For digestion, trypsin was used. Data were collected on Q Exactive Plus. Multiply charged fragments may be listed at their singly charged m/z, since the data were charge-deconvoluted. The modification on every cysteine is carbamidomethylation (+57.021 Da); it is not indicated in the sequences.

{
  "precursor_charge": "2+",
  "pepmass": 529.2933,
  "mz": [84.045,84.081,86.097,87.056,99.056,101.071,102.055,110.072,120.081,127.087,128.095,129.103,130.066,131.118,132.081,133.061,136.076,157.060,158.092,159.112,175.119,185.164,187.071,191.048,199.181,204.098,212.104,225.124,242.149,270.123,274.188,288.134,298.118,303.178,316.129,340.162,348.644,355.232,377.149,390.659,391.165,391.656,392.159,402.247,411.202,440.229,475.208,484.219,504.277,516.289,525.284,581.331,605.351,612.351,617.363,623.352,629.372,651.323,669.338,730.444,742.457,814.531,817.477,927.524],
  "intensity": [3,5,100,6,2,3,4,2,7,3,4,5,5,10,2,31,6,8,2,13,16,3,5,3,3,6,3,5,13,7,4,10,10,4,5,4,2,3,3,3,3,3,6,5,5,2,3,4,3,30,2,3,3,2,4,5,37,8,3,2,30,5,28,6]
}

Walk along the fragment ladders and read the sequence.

The precursor at m/z 529.2933, charge 2+, has a neutral mass of 1056.572 Da.

y ladder, starting at 19.018 for water plus a proton, read from the C-terminus:
y1 175.119: +156.101 = R
y2 274.188: +99.069 = V
y3 402.247: +128.059 = Q
y4 516.289: +114.042 = N
y5 629.372: +113.083 = L/I
y6 742.457: +113.085 = L/I
What remains between the final y ion and the whole peptide (MH+)? 315.12 = perhaps E + W (order unknown)

These steps get as far as [315.12 Da]LLNQVR, leaving the gaps open. I and L are not distinguished.

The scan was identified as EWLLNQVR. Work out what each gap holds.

EW weighs 315.122, for the gap of 315.12.
Calculated mass 1056.572 Da; observed 1056.572 Da.

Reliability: almost certain
Fragment ions: y1 +R 175.119 | y2 +V 274.188 | y3 +Q 402.247 | y4 +N 516.289 | y5 +L 629.372 | y6 +L 742.457 | b2 +EW 316.129 | y1-NH3 158.092 | y5-NH3 612.351 | b2-H2O 298.118 | b3-H2O 411.202 | a1 102.055 | a2 288.134 | imm(E-H2O) 84.045 | imm(L/I) 86.097 | imm(N) 87.056 | imm(Q) 101.071